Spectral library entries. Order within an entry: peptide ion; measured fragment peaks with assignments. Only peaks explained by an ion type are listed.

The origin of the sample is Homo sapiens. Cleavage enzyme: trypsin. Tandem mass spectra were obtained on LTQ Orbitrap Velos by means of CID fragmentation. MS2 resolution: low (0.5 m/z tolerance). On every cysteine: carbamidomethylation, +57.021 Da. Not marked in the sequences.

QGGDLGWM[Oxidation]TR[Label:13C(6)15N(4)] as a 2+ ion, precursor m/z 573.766
433.25 29 <y3>
619.26 24 <y4>
620.26 13 <y4 M+1>
676.30 100 <y5>
677.32 17 <y5 M+1>
789.38 36 <y6>
843.33 14 <b8-H2O>
961.44 21 <y8>
P(correct): 0.99

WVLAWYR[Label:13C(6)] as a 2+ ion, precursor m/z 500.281
258.16 31 <a2>
286.14 24 <b2>
344.29 10 <y2>
371.26 2 <a3>
399.25 8 <b3>
400.25 2 <b3 M+1>
470.12 8 <b4>
471.07 3 <b4 M+1>
530.19 16 <y3>
531.10 3 <y3 M+1>
601.18 32 <y4>
602.23 7 <y4 M+1>
714.32 100 <y5>
715.30 30 <y5 M+1>
813.40 5 <y6>
P(correct): 0.99

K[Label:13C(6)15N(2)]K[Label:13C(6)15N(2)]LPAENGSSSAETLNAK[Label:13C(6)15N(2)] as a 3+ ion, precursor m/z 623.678
369.25 21 <b3-NH3>
471.29 21 <b9++>
508.38 47 <y10++>
514.92 22 <b10++>
554.29 78 <y5>
555.35 32 <y5 M+1>
558.29 51 <b11++>
594.04 63 <y12++ or b12++>
665.43 23 <b6-H2O or y6-H2O>
683.47 100 <b6 or y6>
742.50 56 <y15++>
754.38 55 <y7>
755.34 34 <y7 M+1>
841.39 52 <y8>
842.51 23 <y8 M+1>
866.99 59 <y17++>
928.48 36 <y9>
929.46 23 <y9 M+1>
P(correct): 0.99

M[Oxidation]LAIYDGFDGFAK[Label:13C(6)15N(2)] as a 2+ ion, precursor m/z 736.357
233.17 5 <a2>
261.13 22 <b2>
332.17 38 <b3>
417.22 5 <a4>
430.20 8 <y4>
445.23 10 <b4>
545.19 9 <y5>
580.21 7 <a5>
692.41 11 <y6>
749.35 18 <y7>
750.31 5 <y7 M+1>
864.32 42 <y8>
865.35 19 <y8 M+1>
1027.33 100 <y9>
1028.31 40 <y9 M+1>
1140.40 49 <y10>
1141.54 29 <y10 M+1>
1211.46 44 <y11>
1212.47 23 <y11 M+1>
P(correct): 0.99